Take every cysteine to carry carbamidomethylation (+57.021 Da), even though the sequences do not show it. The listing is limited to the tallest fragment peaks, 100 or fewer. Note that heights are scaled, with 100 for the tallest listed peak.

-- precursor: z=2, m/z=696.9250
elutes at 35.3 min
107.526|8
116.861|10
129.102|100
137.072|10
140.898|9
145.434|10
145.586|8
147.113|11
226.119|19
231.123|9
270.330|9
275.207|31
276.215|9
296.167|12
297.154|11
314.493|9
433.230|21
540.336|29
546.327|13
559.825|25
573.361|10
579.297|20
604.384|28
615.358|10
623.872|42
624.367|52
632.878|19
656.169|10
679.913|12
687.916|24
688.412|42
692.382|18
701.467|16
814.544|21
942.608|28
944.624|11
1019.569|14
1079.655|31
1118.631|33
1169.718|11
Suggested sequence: ANKHQIKQAVKK
How sure: 99%
Mods: none
Molecular formula: C61H109N21O16
Theoretical neutral mass: 1391.8361 Da
Precursor mass error: -0.5 ppm
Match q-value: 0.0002
Measured neutral mass: 1391.835 Da
Order not fixed by the main ion series: A1-N2, K7-A9
Explained peaks: 129.102: y1-H2O+ | 688.412: precursor-NH3++ | 623.872: b11++ | 1118.631: b10+ | 275.207: y2+ | 1079.655: y9+ | 540.336: y9++ | 604.384: y10++ | 942.608: y8+ | 559.825: b10++ | 687.916: precursor-H2O++ | 814.544: y7+ | 433.230: b4-H2O+ | 579.297: b5+ | 692.382: b6+ | 701.467: y6+ | 1019.569: b9+ | 296.167: b3-H2O+ | 147.113: y1+ | 297.154: b3-NH3+ | 615.358: b11-NH3++

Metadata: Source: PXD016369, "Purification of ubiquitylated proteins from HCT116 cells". Sample source (organism): Homo sapiens. Enzyme: trypsin. Mass spectrometer used: Q Exactive.